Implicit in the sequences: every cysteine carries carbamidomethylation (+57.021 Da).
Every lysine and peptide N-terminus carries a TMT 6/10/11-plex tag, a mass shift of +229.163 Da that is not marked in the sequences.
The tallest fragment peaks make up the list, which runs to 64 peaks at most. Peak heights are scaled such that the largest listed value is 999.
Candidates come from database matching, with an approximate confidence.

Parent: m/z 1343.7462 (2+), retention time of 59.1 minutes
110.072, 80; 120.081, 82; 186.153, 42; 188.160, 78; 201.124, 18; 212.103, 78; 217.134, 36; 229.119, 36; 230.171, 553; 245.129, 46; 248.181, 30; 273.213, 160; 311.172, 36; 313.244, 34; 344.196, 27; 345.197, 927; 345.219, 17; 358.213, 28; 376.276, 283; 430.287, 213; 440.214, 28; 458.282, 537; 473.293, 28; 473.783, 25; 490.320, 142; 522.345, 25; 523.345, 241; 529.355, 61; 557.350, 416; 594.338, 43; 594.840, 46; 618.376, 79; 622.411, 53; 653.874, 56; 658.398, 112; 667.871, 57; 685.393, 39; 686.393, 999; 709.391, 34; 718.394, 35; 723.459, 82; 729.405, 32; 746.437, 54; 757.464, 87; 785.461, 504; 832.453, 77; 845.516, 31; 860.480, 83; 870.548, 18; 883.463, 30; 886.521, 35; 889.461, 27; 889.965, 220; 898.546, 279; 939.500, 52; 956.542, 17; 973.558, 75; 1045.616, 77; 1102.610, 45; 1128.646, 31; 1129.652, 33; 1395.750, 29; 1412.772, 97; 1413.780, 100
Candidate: DIVEVLFTQPNVELNQQNK (0.99)
Mods: only the fixed ones | Theoretical neutral mass: 2685.4743 Da | Bonds covered: 15 of 18 | Protein match: Osteoclast-stimulating factor 1 (Ostf1, Q62422) | Observed mass: 2685.478 Da
Annotation: {"imm. F": 120.081, "VE-CO internal": 201.124, "PN internal": 212.103, "VE internal": 229.119, "intact tag": 230.171, "PNV internal": 311.172, "b1": 345.197, "y1": 376.276, "a2": 430.287, "PNVE internal": 440.214, "b2": 458.282, "y2-NH3": 473.293, "y2": 490.320, "a3": 529.355, "b3": 557.350, "y3": 618.376, "a4": 658.398, "b4": 686.393, "y4-NH3": 729.405, "y4": 746.437, "a5": 757.464, "b5": 785.461, "y5": 860.480, "a6": 870.548, "b6": 898.546, "y6-NH3": 956.542, "y6": 973.558, "b7": 1045.616, "y7": 1102.610, "b8-H2O": 1128.646, "b8-H2O M+1": 1129.652, "y10-NH3": 1395.750, "y10": 1412.772, "y10 M+1": 1413.780}

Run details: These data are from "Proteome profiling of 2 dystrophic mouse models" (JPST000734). Source species: Mus musculus. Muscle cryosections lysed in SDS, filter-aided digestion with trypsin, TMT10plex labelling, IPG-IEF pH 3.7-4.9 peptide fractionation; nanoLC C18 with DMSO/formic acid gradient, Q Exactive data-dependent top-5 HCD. Sample conditions: strain: C57BL/6 background; material: tibialis anterior muscle; health: mixed: healthy and Duchenne muscular dystrophy models; multiplexed genotypes: wild type, mdx, mdx52 (3 mice each); fraction: IEF fraction 22. The protein sample was treated with trypsin for digestion. MS instrument: Q Exactive | fragmentation: HCD.